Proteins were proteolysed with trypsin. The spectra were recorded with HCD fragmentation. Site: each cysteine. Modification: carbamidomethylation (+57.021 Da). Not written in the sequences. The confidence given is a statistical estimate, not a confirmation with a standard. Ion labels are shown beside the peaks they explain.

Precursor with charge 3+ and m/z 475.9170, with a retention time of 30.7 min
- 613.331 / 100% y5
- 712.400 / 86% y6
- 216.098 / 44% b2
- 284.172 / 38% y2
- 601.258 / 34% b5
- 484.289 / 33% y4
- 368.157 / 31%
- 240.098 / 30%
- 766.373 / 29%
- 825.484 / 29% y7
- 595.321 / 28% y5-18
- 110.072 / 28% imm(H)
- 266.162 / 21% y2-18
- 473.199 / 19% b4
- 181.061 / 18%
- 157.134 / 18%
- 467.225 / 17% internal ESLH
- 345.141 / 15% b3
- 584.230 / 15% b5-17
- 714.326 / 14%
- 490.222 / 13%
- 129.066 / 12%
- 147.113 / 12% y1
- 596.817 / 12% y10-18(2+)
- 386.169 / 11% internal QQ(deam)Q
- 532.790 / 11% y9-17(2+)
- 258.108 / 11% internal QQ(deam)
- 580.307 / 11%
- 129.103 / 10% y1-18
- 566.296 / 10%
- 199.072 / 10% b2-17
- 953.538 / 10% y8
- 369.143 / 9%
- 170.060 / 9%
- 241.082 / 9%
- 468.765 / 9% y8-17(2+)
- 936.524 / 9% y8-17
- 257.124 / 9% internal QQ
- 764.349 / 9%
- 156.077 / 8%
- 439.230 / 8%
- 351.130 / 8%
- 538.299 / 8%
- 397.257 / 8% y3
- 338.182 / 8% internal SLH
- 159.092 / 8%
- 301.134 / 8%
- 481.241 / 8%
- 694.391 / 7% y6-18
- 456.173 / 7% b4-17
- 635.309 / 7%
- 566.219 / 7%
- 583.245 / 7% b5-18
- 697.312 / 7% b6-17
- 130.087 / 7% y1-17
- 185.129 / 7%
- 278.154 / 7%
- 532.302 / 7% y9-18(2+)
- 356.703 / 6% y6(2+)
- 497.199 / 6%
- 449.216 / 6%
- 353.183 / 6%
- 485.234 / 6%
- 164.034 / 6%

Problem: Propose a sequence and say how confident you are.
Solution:
* SQQ(deam)QQLVESLHK	0.95

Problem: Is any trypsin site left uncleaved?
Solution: Missed cleavages: none.